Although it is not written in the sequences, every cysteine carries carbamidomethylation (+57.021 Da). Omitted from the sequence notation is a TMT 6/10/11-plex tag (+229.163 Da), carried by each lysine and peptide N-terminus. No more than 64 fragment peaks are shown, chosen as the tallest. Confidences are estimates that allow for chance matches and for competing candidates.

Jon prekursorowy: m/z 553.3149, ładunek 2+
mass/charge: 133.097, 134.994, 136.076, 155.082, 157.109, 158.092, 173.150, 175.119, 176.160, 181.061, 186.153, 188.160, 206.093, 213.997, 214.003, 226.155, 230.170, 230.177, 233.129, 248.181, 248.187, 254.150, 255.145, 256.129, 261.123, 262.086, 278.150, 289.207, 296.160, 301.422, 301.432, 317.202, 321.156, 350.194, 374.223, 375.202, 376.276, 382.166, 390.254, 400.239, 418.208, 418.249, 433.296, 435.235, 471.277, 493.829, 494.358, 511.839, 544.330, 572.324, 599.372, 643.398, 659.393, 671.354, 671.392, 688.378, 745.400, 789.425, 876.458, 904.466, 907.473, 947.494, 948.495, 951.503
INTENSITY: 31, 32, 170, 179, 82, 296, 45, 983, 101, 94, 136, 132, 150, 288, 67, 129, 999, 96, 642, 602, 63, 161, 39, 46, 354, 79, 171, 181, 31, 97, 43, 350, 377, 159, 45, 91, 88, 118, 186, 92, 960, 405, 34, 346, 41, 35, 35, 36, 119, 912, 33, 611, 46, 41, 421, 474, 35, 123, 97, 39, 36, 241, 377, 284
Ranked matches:
#1 STPGVPYR - 99%
Elemental formula: C47[13C]4H81N12[15N]O14 | Precursor mass error: +2.0 ppm | Matched intensity: 69% | Backbone bonds with an ion: 5 of 7 | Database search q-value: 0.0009 | Species: Mus musculus | Residues whose order the peaks leave open: P3-G4, P6-Y7
Ions assigned: 136.08 immonium Y | 155.08 PG internal | 157.11 y1-18 | 158.09 y1-17 | 175.12 y1 | 230.17 tag ion | 233.13 PY-28 internal | 254.15 PGV internal | 256.13 TPG internal | 261.12 PY internal | 289.21 a1 | 317.20 b1 | 321.16 y2-17 | 390.25 a2 | 400.24 b2-18 | 418.21 y3-17 | 418.25 b2 | 435.24 y3 | 544.33 a4 | 572.32 b4 | 643.40 a5 | 671.35 y6-17 | 671.39 b5 | 688.38 y6 | 789.43 y7

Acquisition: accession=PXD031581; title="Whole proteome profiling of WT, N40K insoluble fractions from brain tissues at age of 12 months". Organism of origin: Mus musculus. Experimental condition: run type: fraction series; material: hippocampus; time: 12 months of age; extract: RIPA-insoluble fraction (8 M urea, 2% SDS); tmt mix: wild type and N40K transgenic; fraction: 36. Digest: trypsin. Instrument and fragmentation method: Q Exactive HF, HCD.